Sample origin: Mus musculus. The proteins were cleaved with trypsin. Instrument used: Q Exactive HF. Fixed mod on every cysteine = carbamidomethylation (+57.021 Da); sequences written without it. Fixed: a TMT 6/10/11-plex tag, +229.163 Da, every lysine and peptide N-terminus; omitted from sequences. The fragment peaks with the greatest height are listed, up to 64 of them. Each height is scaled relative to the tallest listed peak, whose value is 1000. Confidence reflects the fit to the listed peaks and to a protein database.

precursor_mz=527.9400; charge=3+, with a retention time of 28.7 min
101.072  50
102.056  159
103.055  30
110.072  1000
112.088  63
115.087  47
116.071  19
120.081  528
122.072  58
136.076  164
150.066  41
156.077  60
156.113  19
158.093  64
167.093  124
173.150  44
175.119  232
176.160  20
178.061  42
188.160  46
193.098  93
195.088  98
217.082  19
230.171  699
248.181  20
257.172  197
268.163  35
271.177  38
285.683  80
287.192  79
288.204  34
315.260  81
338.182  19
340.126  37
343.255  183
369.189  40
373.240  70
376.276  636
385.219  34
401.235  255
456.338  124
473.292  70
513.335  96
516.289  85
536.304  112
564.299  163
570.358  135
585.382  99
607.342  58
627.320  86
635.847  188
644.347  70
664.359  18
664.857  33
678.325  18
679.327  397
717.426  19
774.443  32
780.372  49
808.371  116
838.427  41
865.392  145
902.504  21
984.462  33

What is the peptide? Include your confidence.
GNYDEGFGHK
Probability: 99%

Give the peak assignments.
imm. E 102.06
imm. H 110.07
imm. F 120.08
imm. Y 136.08
int(GH-CO) 167.09
int(GH) 195.09
intact tag 230.17
y2²⁺ 257.17
y3²⁺ 285.68
b1 287.19
a2 373.24
y1 376.28
b2 401.24
y2 513.34
a3 536.30
b3 564.30
y3 570.36
b4 679.33
y4 717.43
y5 774.44
a5 780.37
b5 808.37
b6 865.39

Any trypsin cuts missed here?
Missed cleavages: none.

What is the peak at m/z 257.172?
The ion observed at m/z 257.172 is y2²⁺. It represents the last 2 residues (HK), charge 2+.